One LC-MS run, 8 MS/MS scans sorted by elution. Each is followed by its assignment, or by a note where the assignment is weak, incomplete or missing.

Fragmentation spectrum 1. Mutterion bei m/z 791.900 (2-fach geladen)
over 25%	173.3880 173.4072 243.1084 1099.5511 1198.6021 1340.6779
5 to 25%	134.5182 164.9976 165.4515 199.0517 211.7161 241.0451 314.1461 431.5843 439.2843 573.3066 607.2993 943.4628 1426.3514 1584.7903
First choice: NQAAVGVGQGQPSRVD
Estimated confidence: probable, 90%
Molecular formula: C64H107N23O24 | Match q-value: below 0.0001 | Protein: Bifunctional purine biosynthesis protein PurH (purH, A0A0D8FSY9) | Position in protein: 406-421 | Species: Ferrimicrobium acidiphilum | Cleavage: one end was not made by the enzyme
Annotation: b2 at 243.1084, b3 at 314.1461, y5 at 573.3066, y9 at 943.4628, y11 at 1099.5511, y12 at 1198.6021, y14 at 1340.6779

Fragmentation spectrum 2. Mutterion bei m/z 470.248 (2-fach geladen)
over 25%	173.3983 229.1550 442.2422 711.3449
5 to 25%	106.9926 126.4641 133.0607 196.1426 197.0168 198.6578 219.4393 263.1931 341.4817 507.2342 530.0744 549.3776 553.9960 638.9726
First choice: RLGDPGDPL
Estimated confidence: uncertain, 60%
Alternative assignments: anything else (uncertain, 40%)
Annotation: y2 at 229.1550, b4 at 442.2422, b7 at 711.3449

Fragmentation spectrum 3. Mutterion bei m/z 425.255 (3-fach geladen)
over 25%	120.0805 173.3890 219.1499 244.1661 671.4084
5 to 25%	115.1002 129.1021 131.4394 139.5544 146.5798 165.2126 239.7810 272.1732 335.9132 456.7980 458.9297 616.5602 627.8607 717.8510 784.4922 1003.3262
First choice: FVDKITGGVIPK
Estimated confidence: probable, 90%
Molecular formula: C60H100N14O16 | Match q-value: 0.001 | Protein: Elongation factor G (fusA2, A0A0D8FXL9) | Position in protein: 526-537 | Species: Ferrimicrobium acidiphilum | Cleavage: one end was not made by the enzyme
Annotation: imm. F at 120.0805, y1-H2O at 129.1021, a2 at 219.1499, y2 at 244.1661, y9++ at 456.7980, y7 at 671.4084, y8 at 784.4922

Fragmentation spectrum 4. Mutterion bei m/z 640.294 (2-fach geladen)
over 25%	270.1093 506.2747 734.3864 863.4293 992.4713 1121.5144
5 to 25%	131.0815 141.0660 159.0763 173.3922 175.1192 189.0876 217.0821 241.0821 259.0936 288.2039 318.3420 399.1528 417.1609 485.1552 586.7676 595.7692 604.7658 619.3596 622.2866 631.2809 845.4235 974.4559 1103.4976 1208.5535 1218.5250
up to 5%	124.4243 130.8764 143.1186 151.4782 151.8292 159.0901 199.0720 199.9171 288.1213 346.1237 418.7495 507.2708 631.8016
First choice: ASEEEDLW[Dioxidation]IR
Estimated confidence: probable, 90%
Molecular formula: C54H82N14O22 | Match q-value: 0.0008 | Protein: 2-oxoisovalerate dehydrogenase subunit alpha (bkdA, A0A0D8FVA3) | Position in protein: 268-277 | Species: Ferrimicrobium acidiphilum
Annotation: a2 at 131.0815, b2-H2O at 141.0660, b2 at 159.0763, imm. W at 159.0901, y1 at 175.1192, int(SE-CO) at 189.0876, int(SE-H2O) at 199.0720, int(SE) at 217.0821, int(EE-H2O) at 241.0821, int(EE) at 259.0936, b3-H2O at 270.1093, b3 at 288.1213, y2 at 288.2039, int(SEE) at 346.1237, b4-H2O at 399.1528, b4 at 417.1609, y3 at 506.2747, y9-H2O++ at 595.7692, y4 at 619.3596, y5 at 734.3864, y6-H2O at 845.4235, y6 at 863.4293, y7-H2O at 974.4559, y7 at 992.4713, y8-H2O at 1103.4976, y8 at 1121.5144, y9 at 1208.5535

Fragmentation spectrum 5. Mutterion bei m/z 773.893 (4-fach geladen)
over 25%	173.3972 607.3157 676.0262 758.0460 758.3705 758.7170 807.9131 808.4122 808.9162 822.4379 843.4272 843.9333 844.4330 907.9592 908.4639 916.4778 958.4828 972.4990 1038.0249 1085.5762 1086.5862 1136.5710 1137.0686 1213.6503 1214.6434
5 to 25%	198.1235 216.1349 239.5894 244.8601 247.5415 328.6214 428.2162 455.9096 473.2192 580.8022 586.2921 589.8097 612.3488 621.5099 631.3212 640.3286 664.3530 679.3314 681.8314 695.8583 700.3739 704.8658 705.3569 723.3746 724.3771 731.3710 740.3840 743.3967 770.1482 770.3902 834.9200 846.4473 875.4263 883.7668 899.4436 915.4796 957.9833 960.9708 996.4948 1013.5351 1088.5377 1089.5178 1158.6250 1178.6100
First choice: SKPN[Deamidated]PPTVPTSATQAGC[Carbamidomethyl]ALGALGATMSGHLAK
Estimated confidence: probable, 85%
Alternative assignments: anything else (outside chance, 15%)
Molecular formula: C131H218N38O44S2 | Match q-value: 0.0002 | Protein: Uncharacterized protein (FEAC_24340, A0A0D8FRA0) | Position in protein: 49-80 | Species: Ferrimicrobium acidiphilum
Annotation: b2-H2O at 198.1235, b2 at 216.1349, b4 at 428.2162, b12-H2O++ at 580.8022, b12++ at 589.8097, y13++ at 607.3157, y6 at 612.3488, b13-H2O++ at 631.3212, b13++ at 640.3286, b14-NH3++ at 695.8583, b7-H2O at 705.3569, b7 at 723.3746, b15-NH3++ at 731.3710, y7 at 743.3967, y16-H2O++ at 770.3902, y17++ at 807.9131, y17++ M+1 at 808.4122, y17++ M+2 at 808.9162, b8 at 822.4379, y18-NH3++ at 834.9200, y18++ at 843.4272, y18++ M+1 at 843.9333, y8 at 844.4330, b18-NH3++ at 875.4263, y9 at 915.4796, y20++ at 957.9833, y20++ M+1 at 958.4828, y10 at 972.4990, y11 at 1085.5762, y11 M+1 at 1086.5862, b12 at 1178.6100, y13 at 1213.6503

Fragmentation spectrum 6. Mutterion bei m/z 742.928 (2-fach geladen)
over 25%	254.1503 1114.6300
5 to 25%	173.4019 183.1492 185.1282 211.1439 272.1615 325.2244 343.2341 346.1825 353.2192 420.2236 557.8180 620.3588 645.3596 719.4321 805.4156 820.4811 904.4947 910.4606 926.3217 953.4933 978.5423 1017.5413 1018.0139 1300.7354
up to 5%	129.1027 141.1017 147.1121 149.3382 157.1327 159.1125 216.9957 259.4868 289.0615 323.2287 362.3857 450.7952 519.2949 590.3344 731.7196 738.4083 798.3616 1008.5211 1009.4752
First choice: LASVPIVSQAVWSK
Estimated confidence: secure, 99%
Molecular formula: C69H113N17O19 | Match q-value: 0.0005 | Protein: Oligopeptide-binding protein AppA (appA2, A0A0D8FSY8) | Position in protein: 180-193 | Species: Ferrimicrobium acidiphilum | Cleavage: one end was not made by the enzyme
Annotation: y1-H2O at 129.1027, y1 at 147.1121, a2 at 157.1327, int(PI-CO) at 183.1492, b2 at 185.1282, int(PI) at 211.1439, b3-H2O at 254.1503, b3 at 272.1615, b4-H2O at 353.2192, y3 at 420.2236, y4 at 519.2949, y10++ at 557.8180, y5 at 590.3344, y7 at 805.4156, y8 at 904.4947, y10 at 1114.6300, y12 at 1300.7354

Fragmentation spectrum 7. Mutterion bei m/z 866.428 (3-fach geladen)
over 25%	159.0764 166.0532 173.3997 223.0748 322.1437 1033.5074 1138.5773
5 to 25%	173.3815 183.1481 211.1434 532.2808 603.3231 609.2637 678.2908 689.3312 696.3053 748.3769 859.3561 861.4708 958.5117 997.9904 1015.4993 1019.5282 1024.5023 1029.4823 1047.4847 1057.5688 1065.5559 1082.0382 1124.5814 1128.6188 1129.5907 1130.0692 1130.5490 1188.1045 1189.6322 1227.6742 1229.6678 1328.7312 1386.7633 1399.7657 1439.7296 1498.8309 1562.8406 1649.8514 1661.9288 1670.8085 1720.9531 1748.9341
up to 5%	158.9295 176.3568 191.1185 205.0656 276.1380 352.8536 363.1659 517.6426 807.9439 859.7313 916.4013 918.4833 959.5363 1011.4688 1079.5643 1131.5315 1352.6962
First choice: FAGSTYSYGITGLSGAHPLNAPIVGM[Oxidation]
Estimated confidence: probable, 90%
Molecular formula: C117H177N29O36S | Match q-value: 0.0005 | Protein: SCP domain-containing protein (FEAC_26540, A0A0D8FR53) | Position in protein: 135-160 | Species: Ferrimicrobium acidiphilum | Cleavage: one end was not made by the enzyme
Annotation: y2-CH4SO at 159.0764, y1 at 166.0532, int(PL-CO) at 183.1481, a2 at 191.1185, y2-H2O at 205.0656, int(PL) at 211.1434, y2 at 223.0748, b3 at 276.1380, y3 at 322.1437, b4 at 363.1659, y5 at 532.2808, y6 at 603.3231, b6-H2O at 609.2637, b7-H2O at 696.3053, b8-H2O at 859.3561, b9-H2O at 916.4013, b20++ at 997.9904, b21-H2O++ at 1024.5023, b10-H2O at 1029.4823, b21++ at 1033.5074, b10 at 1047.4847, b22++ at 1082.0382, y12-CH4SO at 1128.6188, b23-H2O++ at 1129.5907, b23-NH3++ at 1130.0692, b23++ at 1138.5773, b24++ at 1188.1045, y14-CH4SO at 1328.7312, b17 at 1670.8085

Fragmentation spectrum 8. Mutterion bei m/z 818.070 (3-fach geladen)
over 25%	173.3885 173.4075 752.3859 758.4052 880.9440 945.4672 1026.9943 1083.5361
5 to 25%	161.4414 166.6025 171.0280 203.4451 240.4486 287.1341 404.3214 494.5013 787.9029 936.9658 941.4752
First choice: ASGALYEWAGGYAFHLPTVADAGK
Estimated confidence: probable, 90%
Molecular formula: C114H162N28O33 | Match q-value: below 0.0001 | Protein: Uncharacterized protein (FEAC_09450, A0A0D8FVC6) | Position in protein: 646-669 | Species: Ferrimicrobium acidiphilum | Cleavage: one end was not made by the enzyme
Annotation: b4 at 287.1341, y15++ at 752.3859, y8 at 758.4052, y16++ at 787.9029, y17++ at 880.9440, y18++ at 945.4672, y19++ at 1026.9943, y20++ at 1083.5361

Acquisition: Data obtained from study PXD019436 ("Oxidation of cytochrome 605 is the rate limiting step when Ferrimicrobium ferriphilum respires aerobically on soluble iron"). Species of origin: Ferrimicrobium acidiphilum DSM 19497. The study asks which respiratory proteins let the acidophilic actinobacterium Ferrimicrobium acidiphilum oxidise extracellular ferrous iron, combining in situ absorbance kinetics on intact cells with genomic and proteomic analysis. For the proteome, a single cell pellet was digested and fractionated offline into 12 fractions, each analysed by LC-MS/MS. Digestion: trypsin. MS2 spectra: HCD, acquired on Orbitrap Fusion.